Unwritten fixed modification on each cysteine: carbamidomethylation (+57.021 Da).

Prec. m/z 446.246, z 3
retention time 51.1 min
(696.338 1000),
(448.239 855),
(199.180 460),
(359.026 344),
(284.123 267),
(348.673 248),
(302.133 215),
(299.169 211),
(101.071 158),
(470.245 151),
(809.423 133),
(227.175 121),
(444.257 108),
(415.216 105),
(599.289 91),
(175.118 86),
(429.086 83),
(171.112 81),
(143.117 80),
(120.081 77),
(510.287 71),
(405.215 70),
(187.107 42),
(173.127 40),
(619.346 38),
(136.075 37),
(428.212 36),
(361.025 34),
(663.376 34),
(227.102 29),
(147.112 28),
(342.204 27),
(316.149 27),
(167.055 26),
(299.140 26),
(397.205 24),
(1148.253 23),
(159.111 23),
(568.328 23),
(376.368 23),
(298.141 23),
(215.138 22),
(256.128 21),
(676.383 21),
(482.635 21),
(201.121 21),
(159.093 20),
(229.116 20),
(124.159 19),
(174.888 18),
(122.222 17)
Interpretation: LLDSVLPESAHR, 99%
Modified residues: none
Chemical formula: C58H97N17O19
Calculated mass: 1335.7147 Da
Explained intensity: 56%
Bonds covered: 7 of 11
Protein: BPI fold-containing family B member 1 (BPIFB1, Q8TDL5)
Location: 305-316
Protein's organism: Homo sapiens
Specificity: one end was not made by the enzyme
Ions assigned:
m/z 696.34: y6
m/z 199.18: a2
m/z 284.12: int DSV-H2O
m/z 348.67: y6^2
m/z 302.13: int DSV
m/z 470.25: y4
m/z 809.42: y7
m/z 227.18: b2
m/z 415.22: int LDSV
m/z 599.29: y5
m/z 175.12: y1
m/z 510.29: b5-H2O
m/z 405.22: y7^2
m/z 187.11: int SV
m/z 227.10: int PE
m/z 342.20: b3
m/z 316.15: int LDS
m/z 159.11: int SV-CO
m/z 298.14: int LDS-H2O
m/z 201.12: int LD-CO
m/z 229.12: int LD

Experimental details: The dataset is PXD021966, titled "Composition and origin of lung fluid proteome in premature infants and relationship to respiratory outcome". The sample originates from Homo sapiens. Sample details: material: tracheal aspirate; clinical group: intubated premature infant with lung injury. The protein sample was treated with trypsin for digestion. Precursors were fragmented using HCD; instrument: Q Exactive.